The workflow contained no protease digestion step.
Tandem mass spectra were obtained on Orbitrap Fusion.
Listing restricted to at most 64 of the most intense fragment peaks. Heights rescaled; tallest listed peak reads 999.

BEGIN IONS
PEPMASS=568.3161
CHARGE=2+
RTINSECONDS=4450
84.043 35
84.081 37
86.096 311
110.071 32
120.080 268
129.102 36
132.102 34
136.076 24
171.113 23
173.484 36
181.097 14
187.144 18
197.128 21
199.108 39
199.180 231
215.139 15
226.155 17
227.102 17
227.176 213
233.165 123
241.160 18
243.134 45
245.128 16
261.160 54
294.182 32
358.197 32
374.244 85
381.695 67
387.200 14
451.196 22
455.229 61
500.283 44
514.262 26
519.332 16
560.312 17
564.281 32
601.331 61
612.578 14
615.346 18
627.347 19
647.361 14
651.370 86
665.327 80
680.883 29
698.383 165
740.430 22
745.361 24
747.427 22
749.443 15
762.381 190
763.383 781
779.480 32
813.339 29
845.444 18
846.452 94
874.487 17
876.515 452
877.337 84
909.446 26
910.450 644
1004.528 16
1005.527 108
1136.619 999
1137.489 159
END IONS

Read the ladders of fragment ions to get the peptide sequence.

Charge 2+ and m/z 568.3161 put the neutral mass of the precursor at 1134.618 Da.

y ladder (C-terminus first), start = water + proton (19.018):
y ion 451.196: +432.178 = residues left unassigned
y ion 564.281: +113.085 = L/I
y ion 665.327: +101.046 = T
y ion 762.381: +97.054 = P
y ion 909.446: +147.065 = F
Subtracting the last y ion from MH+: 226.18 = a mass that would fit L/I + L/I

Starting from a proton (1.007), the b series reads from the N-terminus:
b2 227.176: +226.169 = a mass that would fit L/I + L/I
b3 374.244: +147.068 = F

Combined: <gap 226.169>FPTL<gap 432.178>. These steps give only the mass of each gap. Each L may be isoleucine.

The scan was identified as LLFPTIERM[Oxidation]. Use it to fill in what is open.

226.169: LL, 226.168 by calculation
432.178: ERM[Oxidation], 432.179 by calculation
The peptide's calculated mass is 1134.611 Da.

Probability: 98%
Peaks accounted for: 451.196 [y(3)], 564.281 [y(4)], 665.327 [y(5)], 762.381 [y(6)], 381.695 [y(6)^2], 909.446 [y(7)], 455.229 [y(7)^2], 227.176 [b(2)], 374.244 [b(3)], 387.200 [y(3)-CH4SO], 500.283 [y(4)-CH4SO], 601.331 [y(5)-CH4SO], 698.383 [y(6)-CH4SO], 745.361 [y(6)-NH3], 1004.528 [y(8)-H2O], 199.180 [a(2)], 84.043 [immonium E-H2O], 86.096 [immonium L/I], 120.080 [immonium F]